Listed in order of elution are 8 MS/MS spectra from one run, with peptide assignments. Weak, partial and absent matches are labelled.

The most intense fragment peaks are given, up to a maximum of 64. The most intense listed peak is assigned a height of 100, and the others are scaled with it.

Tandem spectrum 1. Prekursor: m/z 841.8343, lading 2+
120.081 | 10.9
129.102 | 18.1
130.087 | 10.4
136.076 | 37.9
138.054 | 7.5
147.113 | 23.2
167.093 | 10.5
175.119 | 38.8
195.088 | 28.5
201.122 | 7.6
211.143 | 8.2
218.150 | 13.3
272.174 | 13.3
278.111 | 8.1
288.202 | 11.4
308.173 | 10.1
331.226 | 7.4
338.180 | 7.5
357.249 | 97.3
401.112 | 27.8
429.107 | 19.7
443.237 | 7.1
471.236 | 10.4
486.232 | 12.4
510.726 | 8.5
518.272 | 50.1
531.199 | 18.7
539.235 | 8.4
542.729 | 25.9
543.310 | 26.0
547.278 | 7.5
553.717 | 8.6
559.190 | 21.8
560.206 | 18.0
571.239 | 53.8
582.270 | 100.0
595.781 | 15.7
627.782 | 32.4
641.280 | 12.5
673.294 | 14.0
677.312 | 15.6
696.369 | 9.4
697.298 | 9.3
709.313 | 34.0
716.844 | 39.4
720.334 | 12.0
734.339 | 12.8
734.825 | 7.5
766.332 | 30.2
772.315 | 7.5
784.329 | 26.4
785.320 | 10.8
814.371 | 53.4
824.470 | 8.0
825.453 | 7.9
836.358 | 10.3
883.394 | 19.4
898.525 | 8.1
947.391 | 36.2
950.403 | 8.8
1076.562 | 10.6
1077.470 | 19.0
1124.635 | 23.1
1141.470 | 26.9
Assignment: C(+47.98)NYLGHYSDPM(+15.99)YR
Estimated probability: 90%
Not ruled out: none in contention
Intensity explained: 51%; Species: Homo sapiens
Marked peaks:
120.081 | 10.9 ?
129.102 | 18.1 ?
130.087 | 10.4 ?
136.076 | 37.9 immonium Y
138.054 | 7.5 ?
147.113 | 23.2 ?
167.093 | 10.5 ?
175.119 | 38.8 y1
195.088 | 28.5 ?
201.122 | 7.6 ?
211.143 | 8.2 ?
218.150 | 13.3 ?
272.174 | 13.3 ?
278.111 | 8.1 ?
288.202 | 11.4 ?
308.173 | 10.1 internal-LGH
331.226 | 7.4 ?
338.180 | 7.5 y2
357.249 | 97.3 ?
401.112 | 27.8 a3
429.107 | 19.7 b3
443.237 | 7.1 ?
471.236 | 10.4 internal-YLGH
486.232 | 12.4 ?
510.726 | 8.5 ?
518.272 | 50.1 y4-CH4SO
531.199 | 18.7 ?
539.235 | 8.4 ?
542.729 | 25.9 y8++
543.310 | 26.0 ?
547.278 | 7.5 ?
553.717 | 8.6 ?
559.190 | 21.8 ?
560.206 | 18.0 ?
571.239 | 53.8 y9++
582.270 | 100.0 y4
595.781 | 15.7 y10-CH4SO++
627.782 | 32.4 y10++
641.280 | 12.5 ?
673.294 | 14.0 ?
677.312 | 15.6 y11-CH4SO++
696.369 | 9.4 ?
697.298 | 9.3 y5
709.313 | 34.0 y11++
716.844 | 39.4 ?
720.334 | 12.0 y6-CH4SO
734.339 | 12.8 y12-CH4SO++
734.825 | 7.5 ?
766.332 | 30.2 y12++
772.315 | 7.5 ?
784.329 | 26.4 y6
785.320 | 10.8 ?
814.371 | 53.4 ?
824.470 | 8.0 ?
825.453 | 7.9 ?
836.358 | 10.3 ?
883.394 | 19.4 y7-CH4SO
898.525 | 8.1 ?
947.391 | 36.2 y7
950.403 | 8.8 ?
1076.562 | 10.6 ?
1077.470 | 19.0 y9-CH4SO
1124.635 | 23.1 ?
1141.470 | 26.9 y9

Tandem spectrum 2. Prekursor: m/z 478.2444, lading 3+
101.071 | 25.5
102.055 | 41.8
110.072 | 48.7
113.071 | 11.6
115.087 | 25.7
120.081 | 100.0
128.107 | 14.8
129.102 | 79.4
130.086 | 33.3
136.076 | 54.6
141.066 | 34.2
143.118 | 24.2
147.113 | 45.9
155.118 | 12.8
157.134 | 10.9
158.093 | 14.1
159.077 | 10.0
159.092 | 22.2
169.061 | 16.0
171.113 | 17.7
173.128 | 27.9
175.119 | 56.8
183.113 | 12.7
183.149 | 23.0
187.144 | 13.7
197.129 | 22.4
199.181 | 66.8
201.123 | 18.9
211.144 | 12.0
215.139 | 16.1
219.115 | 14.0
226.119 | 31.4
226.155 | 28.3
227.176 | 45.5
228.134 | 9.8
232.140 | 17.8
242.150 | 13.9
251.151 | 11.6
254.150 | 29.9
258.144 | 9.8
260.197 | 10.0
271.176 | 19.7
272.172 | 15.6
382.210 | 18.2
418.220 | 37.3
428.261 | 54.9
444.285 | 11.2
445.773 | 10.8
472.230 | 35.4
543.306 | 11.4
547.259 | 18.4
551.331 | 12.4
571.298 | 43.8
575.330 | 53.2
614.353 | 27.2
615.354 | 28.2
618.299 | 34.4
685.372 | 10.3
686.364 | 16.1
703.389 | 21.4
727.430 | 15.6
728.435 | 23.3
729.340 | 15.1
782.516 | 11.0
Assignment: EGFRVPQAEWGR at M+1
Estimated probability: 99%
Not ruled out: none in contention
Intensity explained: 29%; Species: Homo sapiens
Marked peaks:
101.071 | 25.5 immonium Q
102.055 | 41.8 a1
110.072 | 48.7 ?
113.071 | 11.6 ?
115.087 | 25.7 ?
120.081 | 100.0 immonium F
128.107 | 14.8 ?
129.102 | 79.4 ?
130.086 | 33.3 ?
136.076 | 54.6 ?
141.066 | 34.2 ?
143.118 | 24.2 ?
147.113 | 45.9 ?
155.118 | 12.8 ?
157.134 | 10.9 ?
158.093 | 14.1 y1-NH3
159.077 | 10.0 a2
159.092 | 22.2 immonium W
169.061 | 16.0 b2-H2O
171.113 | 17.7 ?
173.128 | 27.9 ?
175.119 | 56.8 y1
183.113 | 12.7 ?
183.149 | 23.0 ?
187.144 | 13.7 ?
197.129 | 22.4 ?
199.181 | 66.8 ?
201.123 | 18.9 ?
211.144 | 12.0 ?
215.139 | 16.1 ?
219.115 | 14.0 ?
226.119 | 31.4 ?
226.155 | 28.3 ?
227.176 | 45.5 ?
228.134 | 9.8 ?
232.140 | 17.8 y2
242.150 | 13.9 ?
251.151 | 11.6 ?
254.150 | 29.9 ?
258.144 | 9.8 ?
260.197 | 10.0 ?
271.176 | 19.7 ?
272.172 | 15.6 ?
382.210 | 18.2 ?
418.220 | 37.3 y3
428.261 | 54.9 ?
444.285 | 11.2 ?
445.773 | 10.8 ?
472.230 | 35.4 p-NH3+++
543.306 | 11.4 ?
547.259 | 18.4 y4
551.331 | 12.4 ?
571.298 | 43.8 b5-H2O
575.330 | 53.2 ?
614.353 | 27.2 ?
615.354 | 28.2 ?
618.299 | 34.4 y5
685.372 | 10.3 ?
686.364 | 16.1 b6
703.389 | 21.4 ?
727.430 | 15.6 ?
728.435 | 23.3 ?
729.340 | 15.1 ?
782.516 | 11.0 ?

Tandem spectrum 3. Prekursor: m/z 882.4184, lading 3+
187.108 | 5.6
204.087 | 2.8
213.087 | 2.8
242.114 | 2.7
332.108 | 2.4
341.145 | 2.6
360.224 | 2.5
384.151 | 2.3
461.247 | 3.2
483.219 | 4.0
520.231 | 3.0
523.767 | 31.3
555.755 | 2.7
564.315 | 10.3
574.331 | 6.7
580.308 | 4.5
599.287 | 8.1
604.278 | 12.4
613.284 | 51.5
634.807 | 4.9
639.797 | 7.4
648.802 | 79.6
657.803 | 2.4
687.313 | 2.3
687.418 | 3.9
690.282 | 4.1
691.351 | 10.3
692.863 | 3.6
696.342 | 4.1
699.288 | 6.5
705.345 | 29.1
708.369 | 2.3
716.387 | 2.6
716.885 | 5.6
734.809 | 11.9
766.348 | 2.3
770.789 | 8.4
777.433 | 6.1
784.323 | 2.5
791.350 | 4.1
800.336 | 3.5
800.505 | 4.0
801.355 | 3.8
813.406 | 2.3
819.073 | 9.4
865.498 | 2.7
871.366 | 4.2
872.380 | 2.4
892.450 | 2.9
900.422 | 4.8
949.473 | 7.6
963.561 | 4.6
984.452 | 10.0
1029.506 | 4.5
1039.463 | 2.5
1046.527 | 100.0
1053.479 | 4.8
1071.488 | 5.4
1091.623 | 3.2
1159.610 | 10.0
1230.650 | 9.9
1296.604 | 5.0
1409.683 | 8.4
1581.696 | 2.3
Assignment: ESDPPGEVVAVLSTWDRDTSDVN(+0.98)R
Estimated probability: 25%
Not ruled out: ESDPPGEVVAVLSTWDRDTSDVNR at M+1 10%
A deamidated peptide is hard to tell from a heavier isotope of the unmodified one.
Marked peaks, assuming the first:
187.108 | 5.6 ?
204.087 | 2.8 ?
213.087 | 2.8 ?
242.114 | 2.7 ?
332.108 | 2.4 b3
341.145 | 2.6 ?
360.224 | 2.5 ?
384.151 | 2.3 ?
461.247 | 3.2 ?
483.219 | 4.0 ?
520.231 | 3.0 ?
523.767 | 31.3 ?
555.755 | 2.7 ?
564.315 | 10.3 ?
574.331 | 6.7 ?
580.308 | 4.5 ?
599.287 | 8.1 ?
604.278 | 12.4 ?
613.284 | 51.5 ?
634.807 | 4.9 ?
639.797 | 7.4 ?
648.802 | 79.6 ?
657.803 | 2.4 ?
687.313 | 2.3 ?
687.418 | 3.9 ?
690.282 | 4.1 ?
691.351 | 10.3 ?
692.863 | 3.6 ?
696.342 | 4.1 ?
699.288 | 6.5 ?
705.345 | 29.1 ?
708.369 | 2.3 ?
716.387 | 2.6 ?
716.885 | 5.6 ?
734.809 | 11.9 ?
766.348 | 2.3 ?
770.789 | 8.4 ?
777.433 | 6.1 ?
784.323 | 2.5 ?
791.350 | 4.1 ?
800.336 | 3.5 ?
800.505 | 4.0 ?
801.355 | 3.8 ?
813.406 | 2.3 ?
819.073 | 9.4 ?
865.498 | 2.7 ?
871.366 | 4.2 ?
872.380 | 2.4 ?
892.450 | 2.9 ?
900.422 | 4.8 ?
949.473 | 7.6 ?
963.561 | 4.6 ?
984.452 | 10.0 ?
1029.506 | 4.5 ?
1039.463 | 2.5 ?
1046.527 | 100.0 ?
1053.479 | 4.8 ?
1071.488 | 5.4 b20++
1091.623 | 3.2 ?
1159.610 | 10.0 ?
1230.650 | 9.9 ?
1296.604 | 5.0 ?
1409.683 | 8.4 ?
1581.696 | 2.3 ?

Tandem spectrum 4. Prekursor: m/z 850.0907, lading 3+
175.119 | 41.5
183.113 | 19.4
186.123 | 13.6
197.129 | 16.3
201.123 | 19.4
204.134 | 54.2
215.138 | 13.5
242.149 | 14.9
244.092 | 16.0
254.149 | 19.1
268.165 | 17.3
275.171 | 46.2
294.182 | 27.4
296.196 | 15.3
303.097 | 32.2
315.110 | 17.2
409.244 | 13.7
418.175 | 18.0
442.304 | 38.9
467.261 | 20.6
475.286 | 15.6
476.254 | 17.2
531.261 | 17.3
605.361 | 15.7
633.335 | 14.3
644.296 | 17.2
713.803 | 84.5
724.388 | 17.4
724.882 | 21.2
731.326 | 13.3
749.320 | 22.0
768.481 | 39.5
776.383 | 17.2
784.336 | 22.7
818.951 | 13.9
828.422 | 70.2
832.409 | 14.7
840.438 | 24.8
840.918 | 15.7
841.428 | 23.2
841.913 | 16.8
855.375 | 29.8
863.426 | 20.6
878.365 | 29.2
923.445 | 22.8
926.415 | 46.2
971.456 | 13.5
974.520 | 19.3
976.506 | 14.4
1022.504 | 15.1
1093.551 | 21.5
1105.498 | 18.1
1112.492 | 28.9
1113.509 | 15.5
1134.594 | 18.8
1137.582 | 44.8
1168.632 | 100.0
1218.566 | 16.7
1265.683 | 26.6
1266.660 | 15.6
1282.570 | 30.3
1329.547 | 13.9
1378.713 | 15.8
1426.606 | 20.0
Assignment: SRAEAESM(+15.99)YQIKYEELQSLAGK at M+1
Estimated probability: 85%
Not ruled out: none in contention
Intensity explained: 26%; Species: Homo sapiens
Marked peaks:
175.119 | 41.5 ?
183.113 | 19.4 ?
186.123 | 13.6 y2-H2O
197.129 | 16.3 ?
201.123 | 19.4 ?
204.134 | 54.2 y2
215.138 | 13.5 ?
242.149 | 14.9 ?
244.092 | 16.0 ?
254.149 | 19.1 ?
268.165 | 17.3 ?
275.171 | 46.2 y3
294.182 | 27.4 ?
296.196 | 15.3 ?
303.097 | 32.2 ?
315.110 | 17.2 ?
409.244 | 13.7 ?
418.175 | 18.0 ?
442.304 | 38.9 ?
467.261 | 20.6 ?
475.286 | 15.6 y5
476.254 | 17.2 ?
531.261 | 17.3 ?
605.361 | 15.7 ?
633.335 | 14.3 y11++
644.296 | 17.2 b6
713.803 | 84.5 ?
724.388 | 17.4 ?
724.882 | 21.2 ?
731.326 | 13.3 b7
749.320 | 22.0 ?
768.481 | 39.5 ?
776.383 | 17.2 ?
784.336 | 22.7 ?
818.951 | 13.9 ?
828.422 | 70.2 p-CH4SO+++
832.409 | 14.7 ?
840.438 | 24.8 ?
840.918 | 15.7 ?
841.428 | 23.2 ?
841.913 | 16.8 ?
855.375 | 29.8 ?
863.426 | 20.6 ?
878.365 | 29.2 b8
923.445 | 22.8 ?
926.415 | 46.2 ?
971.456 | 13.5 ?
974.520 | 19.3 y9
976.506 | 14.4 ?
1022.504 | 15.1 ?
1093.551 | 21.5 ?
1105.498 | 18.1 ?
1112.492 | 28.9 ?
1113.509 | 15.5 ?
1134.594 | 18.8 ?
1137.582 | 44.8 y10
1168.632 | 100.0 ?
1218.566 | 16.7 b11-CH4SO
1265.683 | 26.6 y11
1266.660 | 15.6 ?
1282.570 | 30.3 b11
1329.547 | 13.9 ?
1378.713 | 15.8 ?
1426.606 | 20.0 ?

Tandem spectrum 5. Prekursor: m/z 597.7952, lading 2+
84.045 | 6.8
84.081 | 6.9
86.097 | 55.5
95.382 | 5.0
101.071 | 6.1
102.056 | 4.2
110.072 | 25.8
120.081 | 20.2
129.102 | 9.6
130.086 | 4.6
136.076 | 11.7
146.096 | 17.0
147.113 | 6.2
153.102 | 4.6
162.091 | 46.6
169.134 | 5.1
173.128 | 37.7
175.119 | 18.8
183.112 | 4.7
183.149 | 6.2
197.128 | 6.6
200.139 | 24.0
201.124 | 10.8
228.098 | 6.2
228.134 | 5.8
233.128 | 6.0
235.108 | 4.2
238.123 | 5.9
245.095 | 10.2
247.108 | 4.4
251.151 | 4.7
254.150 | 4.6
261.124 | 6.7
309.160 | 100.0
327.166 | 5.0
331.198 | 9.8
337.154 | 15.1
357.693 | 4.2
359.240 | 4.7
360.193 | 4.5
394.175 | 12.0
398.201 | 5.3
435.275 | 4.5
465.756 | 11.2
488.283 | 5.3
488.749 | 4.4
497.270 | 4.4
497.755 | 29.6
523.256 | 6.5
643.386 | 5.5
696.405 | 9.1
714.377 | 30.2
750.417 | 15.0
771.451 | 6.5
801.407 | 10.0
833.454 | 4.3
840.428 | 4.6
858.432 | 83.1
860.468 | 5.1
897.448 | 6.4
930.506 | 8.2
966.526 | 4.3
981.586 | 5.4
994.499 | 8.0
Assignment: (+26.02)-FYGSPEELAR
Estimated probability: 70%
Not ruled out: none in contention
Marked peaks:
84.045 | 6.8 immonium E-H2O
84.081 | 6.9 ?
86.097 | 55.5 immonium L/I
95.382 | 5.0 ?
101.071 | 6.1 ?
102.056 | 4.2 immonium E
110.072 | 25.8 ?
120.081 | 20.2 immonium F
129.102 | 9.6 ?
130.086 | 4.6 ?
136.076 | 11.7 immonium Y
146.096 | 17.0 a1
147.113 | 6.2 ?
153.102 | 4.6 ?
162.091 | 46.6 ?
169.134 | 5.1 ?
173.128 | 37.7 ?
175.119 | 18.8 y1
183.112 | 4.7 ?
183.149 | 6.2 ?
197.128 | 6.6 ?
200.139 | 24.0 ?
201.124 | 10.8 ?
228.098 | 6.2 ?
228.134 | 5.8 ?
233.128 | 6.0 ?
235.108 | 4.2 ?
238.123 | 5.9 ?
245.095 | 10.2 ?
247.108 | 4.4 ?
251.151 | 4.7 ?
254.150 | 4.6 ?
261.124 | 6.7 ?
309.160 | 100.0 a2
327.166 | 5.0 ?
331.198 | 9.8 ?
337.154 | 15.1 b2
357.693 | 4.2 y6++
359.240 | 4.7 y3
360.193 | 4.5 ?
394.175 | 12.0 b3
398.201 | 5.3 ?
435.275 | 4.5 ?
465.756 | 11.2 ?
488.283 | 5.3 y4
488.749 | 4.4 ?
497.270 | 4.4 ?
497.755 | 29.6 ?
523.256 | 6.5 ?
643.386 | 5.5 ?
696.405 | 9.1 ?
714.377 | 30.2 y6
750.417 | 15.0 ?
771.451 | 6.5 ?
801.407 | 10.0 y7
833.454 | 4.3 ?
840.428 | 4.6 y8-H2O
858.432 | 83.1 y8
860.468 | 5.1 ?
897.448 | 6.4 ?
930.506 | 8.2 ?
966.526 | 4.3 ?
981.586 | 5.4 ?
994.499 | 8.0 ?

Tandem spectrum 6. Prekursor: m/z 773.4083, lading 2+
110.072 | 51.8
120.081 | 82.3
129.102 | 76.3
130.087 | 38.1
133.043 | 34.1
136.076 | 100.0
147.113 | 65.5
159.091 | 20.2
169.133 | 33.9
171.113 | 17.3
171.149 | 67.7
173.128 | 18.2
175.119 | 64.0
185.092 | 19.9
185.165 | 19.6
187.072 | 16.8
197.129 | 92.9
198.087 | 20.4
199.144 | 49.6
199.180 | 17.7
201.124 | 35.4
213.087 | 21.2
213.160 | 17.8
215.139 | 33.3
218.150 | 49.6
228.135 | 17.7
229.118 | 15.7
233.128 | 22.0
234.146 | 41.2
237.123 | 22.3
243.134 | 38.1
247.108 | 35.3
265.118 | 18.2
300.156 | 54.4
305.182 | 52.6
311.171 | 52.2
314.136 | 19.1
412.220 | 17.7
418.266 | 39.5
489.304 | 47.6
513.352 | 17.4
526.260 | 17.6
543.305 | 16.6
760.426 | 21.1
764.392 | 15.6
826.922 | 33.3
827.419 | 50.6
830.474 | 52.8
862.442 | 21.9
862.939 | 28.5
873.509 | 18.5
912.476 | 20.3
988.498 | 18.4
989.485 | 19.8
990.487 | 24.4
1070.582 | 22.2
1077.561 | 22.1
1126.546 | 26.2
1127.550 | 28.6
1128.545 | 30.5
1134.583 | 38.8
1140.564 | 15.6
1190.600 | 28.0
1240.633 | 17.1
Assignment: (+26.02)-IGNTGGM(+15.99)LDNILASK
Estimated probability: 90%
Not ruled out: none in contention
Intensity explained: 32%; Species: Homo sapiens
Marked peaks:
110.072 | 51.8 ?
120.081 | 82.3 ?
129.102 | 76.3 y1-H2O
130.087 | 38.1 y1-NH3
133.043 | 34.1 ?
136.076 | 100.0 ?
147.113 | 65.5 y1
159.091 | 20.2 ?
169.133 | 33.9 a2
171.113 | 17.3 ?
171.149 | 67.7 ?
173.128 | 18.2 ?
175.119 | 64.0 ?
185.092 | 19.9 ?
185.165 | 19.6 ?
187.072 | 16.8 ?
197.129 | 92.9 b2
198.087 | 20.4 ?
199.144 | 49.6 ?
199.180 | 17.7 ?
201.124 | 35.4 ?
213.087 | 21.2 ?
213.160 | 17.8 ?
215.139 | 33.3 ?
218.150 | 49.6 ?
228.135 | 17.7 ?
229.118 | 15.7 ?
233.128 | 22.0 ?
234.146 | 41.2 y2
237.123 | 22.3 ?
243.134 | 38.1 ?
247.108 | 35.3 ?
265.118 | 18.2 ?
300.156 | 54.4 ?
305.182 | 52.6 y3
311.171 | 52.2 b3
314.136 | 19.1 ?
412.220 | 17.7 b4
418.266 | 39.5 y4
489.304 | 47.6 ?
513.352 | 17.4 ?
526.260 | 17.6 b6
543.305 | 16.6 ?
760.426 | 21.1 y7
764.392 | 15.6 p-H2O++
826.922 | 33.3 ?
827.419 | 50.6 ?
830.474 | 52.8 ?
862.442 | 21.9 ?
862.939 | 28.5 ?
873.509 | 18.5 y8
912.476 | 20.3 ?
988.498 | 18.4 ?
989.485 | 19.8 ?
990.487 | 24.4 ?
1070.582 | 22.2 y11-CH4SO
1077.561 | 22.1 y10
1126.546 | 26.2 ?
1127.550 | 28.6 ?
1128.545 | 30.5 b11
1134.583 | 38.8 y11
1140.564 | 15.6 ?
1190.600 | 28.0 ?
1240.633 | 17.1 ?

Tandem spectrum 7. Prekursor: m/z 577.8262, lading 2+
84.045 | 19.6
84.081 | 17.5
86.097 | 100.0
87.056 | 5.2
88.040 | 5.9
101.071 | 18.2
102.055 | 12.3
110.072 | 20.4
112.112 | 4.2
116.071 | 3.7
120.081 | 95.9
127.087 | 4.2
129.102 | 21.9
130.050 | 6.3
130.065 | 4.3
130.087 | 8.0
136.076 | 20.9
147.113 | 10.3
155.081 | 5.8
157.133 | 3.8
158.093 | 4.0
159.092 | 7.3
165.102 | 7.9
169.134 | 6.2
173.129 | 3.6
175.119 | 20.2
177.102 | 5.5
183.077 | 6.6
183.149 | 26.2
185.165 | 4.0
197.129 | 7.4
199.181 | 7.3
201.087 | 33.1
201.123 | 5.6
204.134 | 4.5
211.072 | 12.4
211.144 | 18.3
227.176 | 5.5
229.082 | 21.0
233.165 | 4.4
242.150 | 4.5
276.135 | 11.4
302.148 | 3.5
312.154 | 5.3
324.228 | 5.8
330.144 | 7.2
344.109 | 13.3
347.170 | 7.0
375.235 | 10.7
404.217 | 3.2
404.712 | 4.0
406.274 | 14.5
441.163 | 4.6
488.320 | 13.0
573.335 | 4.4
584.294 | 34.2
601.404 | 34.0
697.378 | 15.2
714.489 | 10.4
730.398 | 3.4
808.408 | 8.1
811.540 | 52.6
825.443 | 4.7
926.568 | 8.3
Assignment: (+42.01)-DADPILISLR
Estimated probability: 80%
Not ruled out: none in contention
Marked peaks:
84.045 | 19.6 ?
84.081 | 17.5 ?
86.097 | 100.0 immonium L/I
87.056 | 5.2 ?
88.040 | 5.9 immonium D
101.071 | 18.2 ?
102.055 | 12.3 ?
110.072 | 20.4 ?
112.112 | 4.2 ?
116.071 | 3.7 ?
120.081 | 95.9 ?
127.087 | 4.2 ?
129.102 | 21.9 ?
130.050 | 6.3 a1
130.065 | 4.3 ?
130.087 | 8.0 ?
136.076 | 20.9 ?
147.113 | 10.3 ?
155.081 | 5.8 ?
157.133 | 3.8 ?
158.093 | 4.0 y1-NH3
159.092 | 7.3 ?
165.102 | 7.9 ?
169.134 | 6.2 ?
173.129 | 3.6 internal-IS-CO
175.119 | 20.2 y1
177.102 | 5.5 ?
183.077 | 6.6 ?
183.149 | 26.2 internal-PI-CO
185.165 | 4.0 ?
197.129 | 7.4 ?
199.181 | 7.3 internal-IL-CO
201.087 | 33.1 a2
201.123 | 5.6 internal-IS
204.134 | 4.5 ?
211.072 | 12.4 b2-H2O
211.144 | 18.3 internal-PI
227.176 | 5.5 internal-IL
229.082 | 21.0 b2
233.165 | 4.4 ?
242.150 | 4.5 ?
276.135 | 11.4 ?
302.148 | 3.5 ?
312.154 | 5.3 ?
324.228 | 5.8 internal-PIL
330.144 | 7.2 ?
344.109 | 13.3 b3
347.170 | 7.0 ?
375.235 | 10.7 y3
404.217 | 3.2 ?
404.712 | 4.0 ?
406.274 | 14.5 y7++
441.163 | 4.6 b4
488.320 | 13.0 y4
573.335 | 4.4 ?
584.294 | 34.2 ?
601.404 | 34.0 y5
697.378 | 15.2 ?
714.489 | 10.4 y6
730.398 | 3.4 ?
808.408 | 8.1 ?
811.540 | 52.6 y7
825.443 | 4.7 ?
926.568 | 8.3 y8

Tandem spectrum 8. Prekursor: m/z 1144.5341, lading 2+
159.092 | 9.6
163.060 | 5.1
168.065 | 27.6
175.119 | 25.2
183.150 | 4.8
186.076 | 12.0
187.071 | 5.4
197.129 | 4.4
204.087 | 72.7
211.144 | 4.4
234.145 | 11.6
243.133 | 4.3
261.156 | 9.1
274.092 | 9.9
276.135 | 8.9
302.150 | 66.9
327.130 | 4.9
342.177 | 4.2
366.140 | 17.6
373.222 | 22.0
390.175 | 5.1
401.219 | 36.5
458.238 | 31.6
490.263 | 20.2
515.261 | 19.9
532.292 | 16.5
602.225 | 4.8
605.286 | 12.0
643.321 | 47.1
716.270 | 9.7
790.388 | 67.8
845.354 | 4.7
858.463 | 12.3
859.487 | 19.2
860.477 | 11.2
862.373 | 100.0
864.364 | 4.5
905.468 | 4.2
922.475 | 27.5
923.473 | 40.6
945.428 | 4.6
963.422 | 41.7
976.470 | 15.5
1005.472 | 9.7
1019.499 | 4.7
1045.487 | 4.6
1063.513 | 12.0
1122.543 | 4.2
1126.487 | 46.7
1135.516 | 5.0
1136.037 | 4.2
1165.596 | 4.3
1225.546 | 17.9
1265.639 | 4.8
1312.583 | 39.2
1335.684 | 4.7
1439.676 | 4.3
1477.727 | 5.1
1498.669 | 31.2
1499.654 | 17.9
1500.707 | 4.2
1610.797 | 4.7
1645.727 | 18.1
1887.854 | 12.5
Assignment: (+26.02)-AGFVGGQFWSVYTPC(+57.02)DTQNK
Estimated probability: 90%
Not ruled out: none in contention
Intensity explained: 63%; Species: Homo sapiens
Marked peaks:
159.092 | 9.6 immonium W
163.060 | 5.1 ?
168.065 | 27.6 ?
175.119 | 25.2 ?
183.150 | 4.8 ?
186.076 | 12.0 ?
187.071 | 5.4 ?
197.129 | 4.4 ?
204.087 | 72.7 ?
211.144 | 4.4 ?
234.145 | 11.6 ?
243.133 | 4.3 ?
261.156 | 9.1 y2
274.092 | 9.9 ?
276.135 | 8.9 internal-QF
302.150 | 66.9 b3
327.130 | 4.9 ?
342.177 | 4.2 internal-VGGQ
366.140 | 17.6 ?
373.222 | 22.0 a4
390.175 | 5.1 internal-GGQF
401.219 | 36.5 b4
458.238 | 31.6 b5
490.263 | 20.2 y4
515.261 | 19.9 b6
532.292 | 16.5 ?
602.225 | 4.8 internal-PC(+57.02)DTQ
605.286 | 12.0 y5
643.321 | 47.1 b7
716.270 | 9.7 internal-PC(+57.02)DTQN
790.388 | 67.8 b8
845.354 | 4.7 y7-NH3
858.463 | 12.3 ?
859.487 | 19.2 ?
860.477 | 11.2 ?
862.373 | 100.0 y7
864.364 | 4.5 ?
905.468 | 4.2 ?
922.475 | 27.5 ?
923.473 | 40.6 ?
945.428 | 4.6 ?
963.422 | 41.7 y8
976.470 | 15.5 b9
1005.472 | 9.7 ?
1019.499 | 4.7 ?
1045.487 | 4.6 b10-H2O
1063.513 | 12.0 b10
1122.543 | 4.2 ?
1126.487 | 46.7 y9
1135.516 | 5.0 p-H2O++
1136.037 | 4.2 ?
1165.596 | 4.3 ?
1225.546 | 17.9 y10
1265.639 | 4.8 ?
1312.583 | 39.2 y11
1335.684 | 4.7 ?
1439.676 | 4.3 ?
1477.727 | 5.1 ?
1498.669 | 31.2 y12
1499.654 | 17.9 ?
1500.707 | 4.2 ?
1610.797 | 4.7 ?
1645.727 | 18.1 y13
1887.854 | 12.5 y16

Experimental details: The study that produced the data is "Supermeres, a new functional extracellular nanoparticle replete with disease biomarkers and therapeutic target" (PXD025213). Source organism: Homo sapiens. The protease used was trypsin. The spectra come from Q Exactive Plus, and fragmentation was by HCD.